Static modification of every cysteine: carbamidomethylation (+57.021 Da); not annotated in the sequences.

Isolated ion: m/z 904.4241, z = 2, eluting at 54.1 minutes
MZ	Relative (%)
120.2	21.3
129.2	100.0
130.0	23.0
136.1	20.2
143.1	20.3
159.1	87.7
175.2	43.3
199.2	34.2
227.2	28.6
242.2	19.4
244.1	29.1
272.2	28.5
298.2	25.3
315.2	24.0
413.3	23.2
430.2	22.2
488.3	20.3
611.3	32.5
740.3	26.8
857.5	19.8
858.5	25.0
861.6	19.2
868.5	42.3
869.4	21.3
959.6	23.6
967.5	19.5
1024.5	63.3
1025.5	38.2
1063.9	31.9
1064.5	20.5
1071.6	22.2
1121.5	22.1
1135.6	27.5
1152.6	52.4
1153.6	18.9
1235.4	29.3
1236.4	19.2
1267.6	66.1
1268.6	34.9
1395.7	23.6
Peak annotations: 175.2 [y_1 +R], 611.3 [y_4 +CFE], 740.3 [y_5 +E], 868.5 [y_6 +Q], 967.5 [y_7 +V], 1024.5 [y_8 +G], 1152.6 [y_9 +Q], 1267.6 [y_10 +D], 1395.7 [y_11 +Q], 227.2 [b_2 +IL], 413.3 [b_3 +W], 1135.6 [y_9-17], 199.2 [a_2], 120.2 [imm(F)], 159.1 [imm(W)], 869.4 [y_6 isotope], 1025.5 [y_8 isotope], 1153.6 [y_9 isotope], 1268.6 [y_10 isotope]
Possible peptides:
1. ILWQDQGVQECFER (0.99)
Modified residues: only the fixed ones
Monoisotopic mass: 1806.8359 Da
Precursor error: -1.3 ppm
Matched intensity: 56%
Bonds covered: 10 of 13
Protein match: Guanine nucleotide-binding protein G(s) subunit alpha (A0A913XWL5)
Species: Exaiptasia diaphana
Precursor neutral mass: 1806.834 Da

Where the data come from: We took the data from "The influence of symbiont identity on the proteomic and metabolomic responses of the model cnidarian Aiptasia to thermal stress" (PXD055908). Sampled organism(s): Exaiptasia diaphana. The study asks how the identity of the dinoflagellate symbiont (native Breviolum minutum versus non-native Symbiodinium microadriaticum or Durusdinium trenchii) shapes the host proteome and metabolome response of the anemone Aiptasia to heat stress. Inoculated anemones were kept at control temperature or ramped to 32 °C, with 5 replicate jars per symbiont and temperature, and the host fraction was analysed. Conditions of this sample: material: host tissue fraction (symbionts removed). For digestion, trypsin was used. The instrument in this experiment was Orbitrap Fusion Lumos; ions were fragmented by HCD. Fragment masses are of low resolution, good to about 0.5 m/z.